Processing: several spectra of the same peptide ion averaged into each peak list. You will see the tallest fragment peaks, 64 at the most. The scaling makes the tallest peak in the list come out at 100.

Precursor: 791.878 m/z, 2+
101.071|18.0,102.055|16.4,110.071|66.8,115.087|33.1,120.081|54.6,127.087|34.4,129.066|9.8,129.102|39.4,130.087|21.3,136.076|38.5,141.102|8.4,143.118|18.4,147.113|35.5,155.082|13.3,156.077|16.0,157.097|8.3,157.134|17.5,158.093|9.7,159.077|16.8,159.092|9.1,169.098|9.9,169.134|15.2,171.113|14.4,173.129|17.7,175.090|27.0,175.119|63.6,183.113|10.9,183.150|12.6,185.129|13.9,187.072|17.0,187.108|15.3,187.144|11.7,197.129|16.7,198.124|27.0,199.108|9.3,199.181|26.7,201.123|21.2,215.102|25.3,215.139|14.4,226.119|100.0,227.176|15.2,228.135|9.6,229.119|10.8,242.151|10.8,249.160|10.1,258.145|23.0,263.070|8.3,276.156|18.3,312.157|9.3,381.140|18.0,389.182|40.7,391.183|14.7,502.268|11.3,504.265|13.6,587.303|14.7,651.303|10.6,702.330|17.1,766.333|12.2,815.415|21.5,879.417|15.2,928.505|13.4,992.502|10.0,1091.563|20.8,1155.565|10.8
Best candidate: AMPQYILDM[+15.9949]LDEK [0.99]
Chemical formula: C69H111N15O23S2
Theoretical neutral mass: 1581.7419 Da
Protein's organism: Escherichia coli
Order not fixed by the main ion series: A1-Q4
Peaks accounted for:
- 129.10: y1-H2O
- 136.08: imm. Y
- 147.11: y1
- 175.09: a2
- 258.15: y2-H2O
- 815.42: y7-CH4SO
- 130.09: y1-NH3
- 1091.56: y9-CH4SO
- 276.16: y2
- 101.07: imm. Q
- 702.33: y6-CH4SO
- 102.06: imm. E
- 879.42: y7
- 587.30: y5-CH4SO
- 391.18: y3
- 504.27: y4
- 928.51: y8-CH4SO
- 766.33: y6
- 1155.57: y9
- 651.30: y5
- 992.50: y8

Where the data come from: Source species: Escherichia coli. MS/MS fragmentation: HCD.